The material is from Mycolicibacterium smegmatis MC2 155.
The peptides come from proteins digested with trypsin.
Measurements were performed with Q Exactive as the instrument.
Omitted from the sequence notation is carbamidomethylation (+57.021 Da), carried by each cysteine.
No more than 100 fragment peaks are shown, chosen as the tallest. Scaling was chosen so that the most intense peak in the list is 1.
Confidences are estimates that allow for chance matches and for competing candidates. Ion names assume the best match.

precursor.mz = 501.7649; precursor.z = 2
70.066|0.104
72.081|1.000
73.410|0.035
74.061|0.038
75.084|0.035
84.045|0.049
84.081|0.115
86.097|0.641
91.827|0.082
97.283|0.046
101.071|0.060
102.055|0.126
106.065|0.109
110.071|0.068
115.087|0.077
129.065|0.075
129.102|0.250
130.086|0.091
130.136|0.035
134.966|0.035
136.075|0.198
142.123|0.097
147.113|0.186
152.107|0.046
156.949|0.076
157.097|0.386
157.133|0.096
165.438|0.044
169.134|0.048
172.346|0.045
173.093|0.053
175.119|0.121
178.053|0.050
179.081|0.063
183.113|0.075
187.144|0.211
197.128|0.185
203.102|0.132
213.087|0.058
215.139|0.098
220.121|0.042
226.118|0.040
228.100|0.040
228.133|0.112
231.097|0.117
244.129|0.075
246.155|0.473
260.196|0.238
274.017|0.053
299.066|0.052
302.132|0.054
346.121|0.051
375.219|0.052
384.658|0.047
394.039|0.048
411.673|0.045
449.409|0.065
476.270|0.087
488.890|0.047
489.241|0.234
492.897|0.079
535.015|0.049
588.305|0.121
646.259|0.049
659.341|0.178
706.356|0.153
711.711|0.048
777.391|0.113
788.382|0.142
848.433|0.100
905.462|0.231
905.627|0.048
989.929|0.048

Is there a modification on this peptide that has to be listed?
No, nothing to report.

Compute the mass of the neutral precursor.
It comes to 1001.515 Da, via (m/z − 1.00728) × 2.

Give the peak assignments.
175.119 y1+ +R; 246.155 y2+ +A; 489.241 y5+ +GAD; 588.305 y6+ +V; 659.341 y7+ +A; 788.382 y8+ +E; 215.139 b2+ +LT; 197.128 b2-H2O+; 187.144 a2+; 228.133 int. AVG; 302.132 int. TEA; 72.081 imm. V; 74.061 imm. T; 84.045 imm. E-H2O; 86.097 imm. L/I; 102.055 imm. E

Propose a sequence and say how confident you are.
* LTEAVGADAR (confidence 99%)

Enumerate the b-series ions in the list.
b2.

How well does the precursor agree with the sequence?
The calculated value is m/z 501.7644, and the resulting error is +1.1 ppm.

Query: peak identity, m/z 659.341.
The peak at m/z 659.341 is assigned to y7+, which represents the last 7 residues (AVGADAR), charge 1+.

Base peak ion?
The ion imm. V accounts for m/z 72.081: the immonium ion of valine.